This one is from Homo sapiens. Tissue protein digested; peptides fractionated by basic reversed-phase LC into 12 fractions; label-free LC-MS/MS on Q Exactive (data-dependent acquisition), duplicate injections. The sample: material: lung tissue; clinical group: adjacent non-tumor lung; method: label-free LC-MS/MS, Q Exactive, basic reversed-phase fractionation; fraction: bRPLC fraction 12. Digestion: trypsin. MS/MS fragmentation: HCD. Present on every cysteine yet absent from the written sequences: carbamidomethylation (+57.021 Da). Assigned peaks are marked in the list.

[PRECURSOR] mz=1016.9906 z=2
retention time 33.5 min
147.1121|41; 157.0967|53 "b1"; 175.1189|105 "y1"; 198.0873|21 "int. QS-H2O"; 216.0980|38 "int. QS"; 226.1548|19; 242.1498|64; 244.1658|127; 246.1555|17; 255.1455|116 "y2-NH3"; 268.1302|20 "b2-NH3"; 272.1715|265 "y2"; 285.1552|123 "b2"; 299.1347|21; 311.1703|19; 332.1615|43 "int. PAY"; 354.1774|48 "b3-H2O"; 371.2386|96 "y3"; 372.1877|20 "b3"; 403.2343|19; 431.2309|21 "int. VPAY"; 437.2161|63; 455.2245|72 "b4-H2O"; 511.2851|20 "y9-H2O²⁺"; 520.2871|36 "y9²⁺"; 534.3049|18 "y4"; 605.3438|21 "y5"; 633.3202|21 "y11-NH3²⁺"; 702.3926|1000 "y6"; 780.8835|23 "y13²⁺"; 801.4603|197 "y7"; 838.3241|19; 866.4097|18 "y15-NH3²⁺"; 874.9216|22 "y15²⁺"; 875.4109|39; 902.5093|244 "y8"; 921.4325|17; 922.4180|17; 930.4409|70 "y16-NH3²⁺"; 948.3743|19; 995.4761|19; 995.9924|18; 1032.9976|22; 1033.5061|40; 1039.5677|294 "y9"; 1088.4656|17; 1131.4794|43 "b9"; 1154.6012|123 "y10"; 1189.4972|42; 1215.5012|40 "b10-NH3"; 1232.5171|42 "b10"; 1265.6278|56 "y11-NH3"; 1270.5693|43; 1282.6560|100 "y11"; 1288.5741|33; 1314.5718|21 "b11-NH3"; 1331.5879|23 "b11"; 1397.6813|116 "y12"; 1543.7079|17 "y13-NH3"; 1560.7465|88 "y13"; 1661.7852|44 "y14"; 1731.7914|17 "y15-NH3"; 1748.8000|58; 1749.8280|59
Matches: {"(+43.01)-IQSTYDQDHTVPAYVPR": 0.99}
Modified residues: carbamylation on the N-terminus
Theoretical neutral mass: 2031.9650 Da
Error: +0.8 ppm
Explained intensity: 81%
Protein's organism: Homo sapiens
Observed mass: 2031.967 Da
Stretches of unproven order: none